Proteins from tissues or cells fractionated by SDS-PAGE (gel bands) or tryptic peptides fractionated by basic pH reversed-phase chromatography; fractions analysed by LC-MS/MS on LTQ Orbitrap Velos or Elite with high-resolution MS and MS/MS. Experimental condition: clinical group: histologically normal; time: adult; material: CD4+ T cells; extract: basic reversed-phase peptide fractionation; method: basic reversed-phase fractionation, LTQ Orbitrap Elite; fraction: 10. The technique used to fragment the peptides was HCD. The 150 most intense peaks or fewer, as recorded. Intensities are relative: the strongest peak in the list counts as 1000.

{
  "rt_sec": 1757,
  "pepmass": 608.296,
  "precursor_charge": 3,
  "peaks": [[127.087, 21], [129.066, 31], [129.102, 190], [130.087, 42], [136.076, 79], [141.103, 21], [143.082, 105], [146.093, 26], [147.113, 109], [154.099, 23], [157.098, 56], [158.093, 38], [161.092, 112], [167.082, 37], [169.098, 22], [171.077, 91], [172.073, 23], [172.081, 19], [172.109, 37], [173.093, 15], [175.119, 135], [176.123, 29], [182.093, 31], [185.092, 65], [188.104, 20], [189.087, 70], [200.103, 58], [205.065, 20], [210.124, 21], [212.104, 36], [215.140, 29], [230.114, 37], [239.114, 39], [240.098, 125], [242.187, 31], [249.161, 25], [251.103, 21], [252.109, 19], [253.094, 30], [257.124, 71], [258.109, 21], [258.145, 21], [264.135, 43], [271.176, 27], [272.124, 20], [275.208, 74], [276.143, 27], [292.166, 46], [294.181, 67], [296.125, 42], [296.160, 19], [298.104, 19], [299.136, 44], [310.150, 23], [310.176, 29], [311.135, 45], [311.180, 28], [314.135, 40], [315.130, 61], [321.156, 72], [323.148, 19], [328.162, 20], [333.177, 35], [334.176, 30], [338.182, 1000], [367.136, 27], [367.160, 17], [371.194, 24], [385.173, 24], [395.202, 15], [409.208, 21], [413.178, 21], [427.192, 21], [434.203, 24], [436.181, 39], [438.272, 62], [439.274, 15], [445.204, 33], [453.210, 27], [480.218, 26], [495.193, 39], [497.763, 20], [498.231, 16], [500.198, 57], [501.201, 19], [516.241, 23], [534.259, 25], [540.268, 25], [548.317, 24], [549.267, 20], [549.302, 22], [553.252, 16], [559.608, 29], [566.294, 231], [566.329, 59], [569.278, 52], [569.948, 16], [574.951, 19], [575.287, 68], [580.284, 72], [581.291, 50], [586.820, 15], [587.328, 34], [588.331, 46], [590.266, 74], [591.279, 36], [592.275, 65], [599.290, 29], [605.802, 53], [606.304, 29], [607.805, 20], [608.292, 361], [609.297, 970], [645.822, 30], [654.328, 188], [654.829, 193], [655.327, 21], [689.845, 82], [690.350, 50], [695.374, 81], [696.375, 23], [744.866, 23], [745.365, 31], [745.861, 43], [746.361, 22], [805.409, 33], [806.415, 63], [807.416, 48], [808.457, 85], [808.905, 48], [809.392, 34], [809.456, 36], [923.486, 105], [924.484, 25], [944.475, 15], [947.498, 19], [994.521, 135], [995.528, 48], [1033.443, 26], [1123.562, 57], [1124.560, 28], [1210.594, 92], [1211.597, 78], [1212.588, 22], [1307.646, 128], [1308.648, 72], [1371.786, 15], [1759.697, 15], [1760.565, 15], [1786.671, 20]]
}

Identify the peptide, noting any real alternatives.
STQQAPSEADLEQYKK, confident, 99%

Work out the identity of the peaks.
- 654.829: y(11)++ 13C
- 129.102: y(1)-H2O+
- 654.328: y(11)++
- 994.521: y(8)+
- 1307.646: y(11)+
- 161.092: a(2)+
- 147.113: y(1)+
- 923.486: y(7)+
- 1210.594: y(10)+
- 171.077: b(2)-H2O+
- 808.457: y(6)+
- 689.845: y(12)++
- 695.374: y(5)+
- 136.076: immonium Y
- 1211.597: y(10)+ 13C
- 275.208: y(2)+
- 1308.648: y(11)+ 13C
- 189.087: b(2)+
- 438.272: y(3)+
- 566.329: y(4)+
- 1123.562: y(9)+
- 500.198: int(PSEAD)
- 605.802: y(10)++
- 690.350: y(12)++ 13C
- 995.528: y(8)+ 13C
- 808.905: y(14)-H2O++
- 299.136: b(3)-H2O+
- 745.861: y(13)-NH3++ 13C
- 130.087: y(1)-NH3+
- 296.125: int(PSE-H2O)
- 314.135: int(PSE)
- 809.456: y(6)+ 13C
- 809.392: y(14)-NH3++
- 445.204: b(4)+
- 745.365: y(13)-NH3++
- 606.304: y(10)++ 13C
- 1124.560: y(9)+ 13C
- 534.259: int(LEQY)
- 924.484: y(7)+ 13C
- 548.317: y(4)-H2O+
- 385.173: int(APSE)
- 371.194: int(LEQ)
- 516.241: b(5)+
- 744.866: y(13)-H2O++
- 696.375: y(5)+ 13C
- 746.361: y(13)-NH3++ 13C2
- 549.302: y(4)-NH3+
- 655.327: y(11)++ 13C2
- 427.192: b(4)-H2O+
- 549.267: int(EQYK)
- 497.763: y(8)++
- 328.162: int(QQA)
- 501.201: int(PSEAD) 13C
- 172.081: b(2)-H2O+ 13C
- 498.231: b(5)-H2O+
- 439.274: y(3)+ 13C

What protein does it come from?
Sec1 family domain-containing protein 1 (SCFD1, Q8WVM8), residues 463 to 478.

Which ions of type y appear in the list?
y1, y2, y3, y4, y5, y6, y7, y8, y9, y10, y11 and y12.

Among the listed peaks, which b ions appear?
b2, b4 and b5.